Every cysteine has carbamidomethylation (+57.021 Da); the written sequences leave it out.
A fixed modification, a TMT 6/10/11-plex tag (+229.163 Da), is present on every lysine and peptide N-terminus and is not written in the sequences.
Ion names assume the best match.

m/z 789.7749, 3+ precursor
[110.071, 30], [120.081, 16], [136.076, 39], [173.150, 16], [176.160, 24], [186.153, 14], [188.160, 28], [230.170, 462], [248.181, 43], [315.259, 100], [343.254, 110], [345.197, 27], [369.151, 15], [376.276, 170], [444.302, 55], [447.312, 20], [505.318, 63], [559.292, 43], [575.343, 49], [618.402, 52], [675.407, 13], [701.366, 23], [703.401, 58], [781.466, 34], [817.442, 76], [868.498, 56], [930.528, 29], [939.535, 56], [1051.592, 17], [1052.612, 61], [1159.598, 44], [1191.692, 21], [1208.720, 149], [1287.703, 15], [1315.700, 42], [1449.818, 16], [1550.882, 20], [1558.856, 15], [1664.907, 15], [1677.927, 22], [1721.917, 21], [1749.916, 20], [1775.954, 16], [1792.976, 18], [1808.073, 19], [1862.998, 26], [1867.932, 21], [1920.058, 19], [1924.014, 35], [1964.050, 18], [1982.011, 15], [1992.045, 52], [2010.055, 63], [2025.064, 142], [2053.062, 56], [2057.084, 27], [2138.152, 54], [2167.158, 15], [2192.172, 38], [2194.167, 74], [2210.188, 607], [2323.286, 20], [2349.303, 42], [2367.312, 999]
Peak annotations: 376.276 -> y(1) | 505.318 -> y(2) | 618.402 -> y(3) | 781.466 -> y(4) | 868.498 -> y(5) | 939.535 -> y(6) | 1052.612 -> y(7) | 1208.720 -> y(8) | 1550.882 -> y(11) | 1664.907 -> y(12) | 1792.976 -> y(13) | 1924.014 -> y(14) | 2025.064 -> y(15) | 343.254 -> b(1) | 444.302 -> b(2) | 575.343 -> b(3) | 703.401 -> b(4) | 817.442 -> b(5) | 930.528 -> b(6) | 1159.598 -> b(8) | 1315.700 -> b(9) | 1749.916 -> b(13) | 1862.998 -> b(14) | 1992.045 -> b(15) | 1191.692 -> y(8)-NH3 | 1775.954 -> y(13)-NH3 | 315.259 -> a(1) | 675.407 -> a(4) | 1287.703 -> a(9) | 1721.917 -> a(13) | 1964.050 -> a(15) | 2367.312 -> p | 136.076 -> immonium Y | 230.170 -> intact tag
Rank 1: ITMQNLNDRLASYLEK
Confidence in the match: firm
Modified residues: only the fixed ones | Chemical formula: C98[13C]8H177N25[15N]2O31S | Calculated mass: 2366.3034 Da | Error: -0.2 ppm | Matched intensity: 69% | Source protein: Keratin, type I cytoskeletal 13 (KRT13, P13646) | Location: 106-121 | Precursor neutral mass: 2366.303 Da | Order taken from the database: N7-D8

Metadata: Sample from Homo sapiens. Conditions of this sample: material: esophageal biopsy; multiplexed: Barrett's esophagus, paired adjacent normal and non-Barrett's control biopsies. The proteins underwent trypsin digestion. Recorded on Q Exactive HF-X. Charge deconvolution was applied to those fragments whose charge was readable.